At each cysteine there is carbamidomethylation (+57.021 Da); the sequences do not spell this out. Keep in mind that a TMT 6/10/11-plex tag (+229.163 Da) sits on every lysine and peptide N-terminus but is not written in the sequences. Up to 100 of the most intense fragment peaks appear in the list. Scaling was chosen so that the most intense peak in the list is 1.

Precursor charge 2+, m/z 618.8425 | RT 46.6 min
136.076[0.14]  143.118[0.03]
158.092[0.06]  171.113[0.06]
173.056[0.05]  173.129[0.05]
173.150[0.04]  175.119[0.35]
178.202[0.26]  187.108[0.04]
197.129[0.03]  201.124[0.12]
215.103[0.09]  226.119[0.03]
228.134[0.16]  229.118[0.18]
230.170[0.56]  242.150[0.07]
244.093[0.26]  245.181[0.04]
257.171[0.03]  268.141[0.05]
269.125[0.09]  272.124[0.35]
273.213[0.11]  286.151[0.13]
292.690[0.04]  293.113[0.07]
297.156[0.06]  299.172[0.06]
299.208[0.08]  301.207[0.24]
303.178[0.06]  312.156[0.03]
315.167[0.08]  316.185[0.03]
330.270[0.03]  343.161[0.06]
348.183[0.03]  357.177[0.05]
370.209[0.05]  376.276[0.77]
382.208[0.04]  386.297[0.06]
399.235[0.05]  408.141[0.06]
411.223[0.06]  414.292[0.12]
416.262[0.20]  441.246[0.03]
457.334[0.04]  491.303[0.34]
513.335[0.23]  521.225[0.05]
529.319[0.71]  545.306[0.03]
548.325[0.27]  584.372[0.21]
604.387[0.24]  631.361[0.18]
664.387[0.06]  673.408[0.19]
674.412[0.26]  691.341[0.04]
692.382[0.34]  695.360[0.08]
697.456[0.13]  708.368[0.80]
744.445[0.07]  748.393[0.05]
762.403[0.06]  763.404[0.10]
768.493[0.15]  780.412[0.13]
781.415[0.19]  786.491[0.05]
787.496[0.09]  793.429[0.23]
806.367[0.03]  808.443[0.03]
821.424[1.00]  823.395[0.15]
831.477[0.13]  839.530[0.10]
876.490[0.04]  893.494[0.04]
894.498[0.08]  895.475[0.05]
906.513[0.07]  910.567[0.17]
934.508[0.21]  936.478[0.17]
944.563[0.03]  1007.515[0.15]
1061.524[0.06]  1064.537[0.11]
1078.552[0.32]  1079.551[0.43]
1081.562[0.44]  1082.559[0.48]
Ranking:
1. AIDYEIQR: 0.99
Matched intensity: 39%
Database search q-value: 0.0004
Neutral mass: 1235.670 Da
Residues whose order the peaks leave open: none
Marked peaks: 175.119: y1 | 303.178: y2 | 416.262: y3 | 545.306: y4 | 708.368: y5 | 823.395: y6 | 936.478: y7 | 301.207: b1 | 414.292: b2 | 529.319: b3 | 692.382: b4 | 821.424: b5 | 934.508: b6 | 158.092: y1-NH3 | 286.151: y2-NH3 | 399.235: y3-NH3 | 691.341: y5-NH3 | 806.367: y6-NH3 | 273.213: a1 | 386.297: a2 | 664.387: a4 | 793.429: a5 | 906.513: a6 | 408.141: internal DYE | 521.225: internal IDYE | 136.076: Imm-Y | 230.170: cleaved tag

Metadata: The biological source of the sample is Mus musculus. Experimental condition: run type: fraction series; material: liver; genotype: Hlcs floxed; time: 24 h fasted; tmt mix: eGFP-injected control and iCre-injected Hlcs liver knockout; fraction: 21. Enzymatic digestion was performed using trypsin. These are HCD spectra acquired on Orbitrap Fusion Lumos.